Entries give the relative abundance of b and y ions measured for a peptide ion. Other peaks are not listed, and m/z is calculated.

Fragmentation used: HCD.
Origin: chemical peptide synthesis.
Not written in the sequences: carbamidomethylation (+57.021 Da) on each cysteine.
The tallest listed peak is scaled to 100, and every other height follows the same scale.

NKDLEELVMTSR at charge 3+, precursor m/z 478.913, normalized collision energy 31
"175.119","14" = y1
"243.145","5" = b2
"247.623","4" = y4^2
"262.151","6" = y2
"297.157","2" = y5^2
"358.172","4" = b3
"363.199","35" = y3
"365.174","4" = b6^2
"471.256","8" = b4
"494.239","100" = y4
"593.308","53" = y5
"600.299","11" = b5
"660.845","3" = y11^2
"706.392","8" = y6
"729.341","35" = b6
"835.434","3" = y7
"842.425","20" = b7
"941.494","3" = b8

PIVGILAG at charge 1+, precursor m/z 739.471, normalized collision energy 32
"211.144","21" = b2
"260.160","5" = y3
"310.213","11" = b3
"367.234","100" = b4
"430.266","2" = y5
"480.318","78" = b5
"593.402","22" = b6
"664.439","10" = b7

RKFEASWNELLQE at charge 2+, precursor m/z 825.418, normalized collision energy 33
"148.060","8" = y1
"276.119","52" = y2
"285.203","4" = b2
"389.203","16" = y3
"432.272","5" = b3
"453.235","3" = b7^2
"502.287","2" = y4
"510.257","17" = b8^2
"561.314","22" = b4
"574.778","100" = b9^2
"631.330","60" = y5
"632.352","16" = b5
"687.862","14" = b11^2
"719.383","14" = b6
"751.891","7" = b12^2
"905.463","17" = b7
"1019.506","19" = b8
"1148.548","69" = b9
"1261.632","55" = b10
"1374.716","52" = b11

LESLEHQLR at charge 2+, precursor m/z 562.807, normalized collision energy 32
"175.119","21" = y1
"243.134","53" = b2
"277.164","11" = y4^2
"288.203","11" = y2
"330.166","28" = b3
"341.685","7" = y5^2
"398.227","13" = y6^2
"416.262","22" = y3
"441.743","71" = y7^2
"506.265","31" = y8^2
"553.320","69" = y4
"572.293","1" = b5
"682.363","58" = y5
"709.352","5" = b6
"795.447","22" = y6
"837.410","5" = b7
"882.479","100" = y7
"950.494","2" = b8
"1011.522","24" = y8

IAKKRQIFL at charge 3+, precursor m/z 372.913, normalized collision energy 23
"132.102","29" = y1
"185.128","3" = b2
"279.170","5" = y2
"363.243","4" = b6^2
"419.785","9" = b7^2
"466.806","16" = y7^2
"493.319","57" = b8^2
"502.324","100" = y8^2
"725.478","3" = b6
"804.509","2" = y6

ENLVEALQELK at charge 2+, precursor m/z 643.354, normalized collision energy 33
"147.113","14" = y1
"244.093","68" = b2
"260.197","18" = y2
"357.177","34" = b3
"389.239","10" = y3
"456.245","5" = b4
"517.298","16" = y4
"630.382","18" = y5
"701.419","40" = y6
"830.462","100" = y7
"929.530","54" = y8
"1042.614","18" = y9

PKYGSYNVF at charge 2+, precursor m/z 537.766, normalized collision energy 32
"166.086","100" = y1
"226.155","22" = b2
"265.155","16" = y2
"389.218","9" = b3
"405.693","27" = b7^2
"455.227","8" = b8^2
"533.272","7" = b5
"696.335","14" = b6
"810.378","98" = b7
"909.446","28" = b8
"977.473","3" = y8